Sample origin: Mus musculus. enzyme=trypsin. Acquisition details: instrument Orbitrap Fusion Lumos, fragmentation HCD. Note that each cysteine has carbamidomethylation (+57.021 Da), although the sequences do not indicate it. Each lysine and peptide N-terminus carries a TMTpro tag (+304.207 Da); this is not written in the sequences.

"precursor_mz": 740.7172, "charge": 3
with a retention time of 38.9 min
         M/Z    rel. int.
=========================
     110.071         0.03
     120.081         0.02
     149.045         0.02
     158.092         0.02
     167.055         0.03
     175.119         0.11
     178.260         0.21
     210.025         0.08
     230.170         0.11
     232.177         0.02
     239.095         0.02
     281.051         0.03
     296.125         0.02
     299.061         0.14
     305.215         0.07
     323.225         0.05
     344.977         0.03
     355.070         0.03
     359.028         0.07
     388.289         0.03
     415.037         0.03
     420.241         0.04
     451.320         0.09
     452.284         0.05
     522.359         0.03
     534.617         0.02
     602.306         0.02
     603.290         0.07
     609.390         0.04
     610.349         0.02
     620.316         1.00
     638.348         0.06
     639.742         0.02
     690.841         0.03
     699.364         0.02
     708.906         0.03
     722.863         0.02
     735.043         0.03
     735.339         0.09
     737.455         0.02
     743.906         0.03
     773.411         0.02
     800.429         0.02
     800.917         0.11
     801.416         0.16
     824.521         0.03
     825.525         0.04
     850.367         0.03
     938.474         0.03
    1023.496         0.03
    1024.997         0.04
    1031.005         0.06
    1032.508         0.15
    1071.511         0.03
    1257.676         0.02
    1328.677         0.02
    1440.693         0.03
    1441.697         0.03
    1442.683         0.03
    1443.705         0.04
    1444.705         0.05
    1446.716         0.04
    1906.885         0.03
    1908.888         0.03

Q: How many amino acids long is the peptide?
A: Number of residues: 13.

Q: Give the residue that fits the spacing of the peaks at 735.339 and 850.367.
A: The step is 115.028; aspartate (D) has residue mass 115.027 and matches it.

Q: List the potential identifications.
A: FGEYHKDDPNSFR
ID confidence: 99%
Other contenders: none in contention

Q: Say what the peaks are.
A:
m/z 175.119: y1
m/z 620.316: y5
m/z 735.339: y6
m/z 850.367: y7
m/z 452.284: b1
m/z 638.348: b3
m/z 801.416: b4
m/z 938.474: b5
m/z 800.917: b8(2+)
m/z 158.092: y1-NH3
m/z 602.306: y5-H2O
m/z 603.290: y5-NH3
m/z 610.349: a3
m/z 773.411: a4
m/z 735.043: parent-NH3(3+)
m/z 110.071: imm(H)
m/z 120.081: imm(F)
m/z 305.215: intact tag

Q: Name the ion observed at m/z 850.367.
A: For m/z 850.367, the assignment is y7: the last 7 residues (DDPNSFR), charge 1+.